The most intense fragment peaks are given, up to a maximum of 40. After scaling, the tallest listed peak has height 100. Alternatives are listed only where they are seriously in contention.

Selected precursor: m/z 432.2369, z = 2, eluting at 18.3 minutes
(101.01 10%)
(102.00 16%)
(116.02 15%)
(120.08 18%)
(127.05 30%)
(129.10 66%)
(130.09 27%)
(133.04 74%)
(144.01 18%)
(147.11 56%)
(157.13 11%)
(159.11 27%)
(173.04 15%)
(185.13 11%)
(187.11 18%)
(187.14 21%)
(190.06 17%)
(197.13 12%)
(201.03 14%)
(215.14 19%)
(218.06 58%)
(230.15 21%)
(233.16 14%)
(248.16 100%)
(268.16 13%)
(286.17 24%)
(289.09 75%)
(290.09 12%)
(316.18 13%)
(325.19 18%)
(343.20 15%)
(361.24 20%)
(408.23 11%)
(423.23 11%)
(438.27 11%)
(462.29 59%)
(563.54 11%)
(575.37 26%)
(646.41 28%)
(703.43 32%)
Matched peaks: 248.16 is y2, 289.09 is b3, 133.04 is a1, 129.10 is y1-18, 462.29 is y4, 218.06 is b2, 147.11 is y1, 703.43 is y7, 646.41 is y6, 130.09 is y1-17, 575.37 is y5, 286.17 is internal AIT, 230.15 is y2-18, 187.14 is internal IT-28, 361.24 is y3, 215.14 is internal IT, 190.06 is a2, 343.20 is internal GAIT, 316.18 is internal TIT, 268.16 is internal AIT-18, 197.13 is internal IT-18, 423.23 is parent-18(2+), 185.13 is internal AI, 157.13 is internal AI-28
Best hit: C[+57.0215]GAITITK, near certain
PTMs: carbamidomethylation on C1
Calculated mass: 862.4582 Da
Intensity explained: 76%
Measured neutral mass: 862.459 Da
Residues the ladder does not order: none

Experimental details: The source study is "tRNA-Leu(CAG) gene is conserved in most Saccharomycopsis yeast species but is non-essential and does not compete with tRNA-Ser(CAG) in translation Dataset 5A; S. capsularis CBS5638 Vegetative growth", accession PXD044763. Sample from Saccharomycopsis capsularis. Experimental condition: strain: CBS5638; material: cells; time: 3 days (vegetative growth); medium: YPD agar. The proteins underwent trypsin digestion. The mass spectrometer used was Q Exactive, with HCD as the fragmentation method.